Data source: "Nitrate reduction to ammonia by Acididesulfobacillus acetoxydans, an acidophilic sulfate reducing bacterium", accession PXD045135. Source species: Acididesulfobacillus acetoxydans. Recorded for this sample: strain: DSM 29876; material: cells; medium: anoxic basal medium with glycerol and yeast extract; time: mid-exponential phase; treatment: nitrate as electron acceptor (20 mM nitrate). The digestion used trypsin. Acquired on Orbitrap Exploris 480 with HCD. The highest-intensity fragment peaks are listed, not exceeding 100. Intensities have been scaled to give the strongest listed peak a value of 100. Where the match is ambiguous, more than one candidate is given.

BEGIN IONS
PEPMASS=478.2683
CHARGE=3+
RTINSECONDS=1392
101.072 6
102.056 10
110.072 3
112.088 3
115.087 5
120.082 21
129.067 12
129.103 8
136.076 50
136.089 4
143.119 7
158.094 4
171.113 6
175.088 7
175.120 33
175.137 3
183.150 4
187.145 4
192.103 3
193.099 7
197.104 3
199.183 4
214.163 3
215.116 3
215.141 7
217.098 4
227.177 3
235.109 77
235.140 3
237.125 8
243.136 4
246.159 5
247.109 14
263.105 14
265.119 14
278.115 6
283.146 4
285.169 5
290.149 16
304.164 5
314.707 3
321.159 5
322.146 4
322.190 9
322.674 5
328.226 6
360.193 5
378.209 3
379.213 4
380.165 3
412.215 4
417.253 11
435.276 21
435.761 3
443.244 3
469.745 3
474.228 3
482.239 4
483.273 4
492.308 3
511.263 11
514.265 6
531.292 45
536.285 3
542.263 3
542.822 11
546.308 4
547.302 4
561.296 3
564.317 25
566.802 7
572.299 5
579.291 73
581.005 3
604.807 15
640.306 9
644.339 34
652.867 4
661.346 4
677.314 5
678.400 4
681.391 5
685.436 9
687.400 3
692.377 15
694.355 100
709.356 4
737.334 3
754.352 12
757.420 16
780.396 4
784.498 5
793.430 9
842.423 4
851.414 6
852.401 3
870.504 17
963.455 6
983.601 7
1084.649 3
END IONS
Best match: AGGYTLLLPKEDR, 0.99
Modifications: none; Mass error: +7.6 ppm; Organism: Acididesulfobacillus acetoxydans; Precursor neutral mass: 1431.783 Da
Peak identities:
y1	175.120
y2	290.149
y5	644.339
y5^2	322.674
y6	757.420
y6^2	379.213
y7	870.504
y7^2	435.761
y8	983.601
y9	1084.649
y9^2	542.822
y11^2	652.867
b2	129.067
a2	101.072
a3	158.094
internal GGY	278.115
internal TLL	328.226
imm(E)	102.056
imm(R-NH3)	112.088
imm(Y)	136.076
Probably co-isolated: GRAPEENLELFR (3+), giving b3 285.169, y2 322.190, y3 435.276, b5 511.263, y4 564.317, b6 640.306, b7 754.352